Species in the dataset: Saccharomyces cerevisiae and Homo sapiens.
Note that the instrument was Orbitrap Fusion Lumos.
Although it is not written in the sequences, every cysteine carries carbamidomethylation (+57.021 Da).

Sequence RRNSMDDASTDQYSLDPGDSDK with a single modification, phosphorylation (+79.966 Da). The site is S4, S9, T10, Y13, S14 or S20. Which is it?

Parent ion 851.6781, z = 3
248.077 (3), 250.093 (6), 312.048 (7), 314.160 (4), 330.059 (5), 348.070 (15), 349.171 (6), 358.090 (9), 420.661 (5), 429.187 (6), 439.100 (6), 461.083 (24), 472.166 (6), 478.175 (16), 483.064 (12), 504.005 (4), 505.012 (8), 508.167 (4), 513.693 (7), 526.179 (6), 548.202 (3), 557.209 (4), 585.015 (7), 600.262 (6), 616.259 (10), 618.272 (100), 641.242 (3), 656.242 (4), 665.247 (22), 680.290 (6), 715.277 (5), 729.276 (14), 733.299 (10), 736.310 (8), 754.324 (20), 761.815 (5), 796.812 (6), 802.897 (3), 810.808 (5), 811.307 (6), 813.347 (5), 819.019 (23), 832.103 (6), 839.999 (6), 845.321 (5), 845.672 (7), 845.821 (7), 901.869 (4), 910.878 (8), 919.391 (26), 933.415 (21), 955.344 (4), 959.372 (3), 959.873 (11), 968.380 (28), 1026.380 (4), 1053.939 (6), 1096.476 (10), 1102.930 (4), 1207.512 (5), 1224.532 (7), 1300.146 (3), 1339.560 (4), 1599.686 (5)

The answer is S4, corresponding to RRNS(+79.97)MDDASTDQYSLDPGDSDK. Looking at b6++ at 420.661, b7++ at 478.175 and b8++ at 513.693, the match is with S4, not with S9. The modification must be on S4, not on T10, to fit b6++ at 420.661, b7++ at 478.175 and b8++ at 513.693. There is a fit between b7++ at 478.175, b11++ at 665.247 and b12++ at 729.276 and S4, and none between b7++ at 478.175, b11++ at 665.247 and b12++ at 729.276 and Y13.

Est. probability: 99%
Annotation: 314.16 = b5-H3PO4++; 349.17 = y3; 420.66 = b6++; 429.19 = b7-H3PO4++; 472.17 = internal PGDSD; 478.18 = b7++; 513.69 = b8++; 548.20 = b9-H2O++; 557.21 = b9++; 600.26 = y6-H2O; 616.26 = b11-H3PO4++; 618.27 = y6; 656.24 = b11-H2O++; 665.25 = b11++; 680.29 = b12-H3PO4++; 729.28 = b12++; 733.30 = y7; 761.82 = b13-H3PO4++; 810.81 = b13++; 811.31 = b13++ isotope; 819.02 = parent-H3PO4+++; 845.32 = b14-H2O++; 845.67 = parent-H2O+++; 845.82 = b14-H2O++ isotope; 901.87 = b15-H2O++; 919.39 = b16-H3PO4++; 933.42 = y9; 955.34 = b7; 959.37 = b16-H2O++; 959.87 = b16-NH3++; 968.38 = b16++; 1026.38 = b8; 1053.94 = b19-H3PO4++; 1096.48 = y10; 1102.93 = b19++; 1207.51 = y11-NH3; 1224.53 = y11; 1339.56 = y12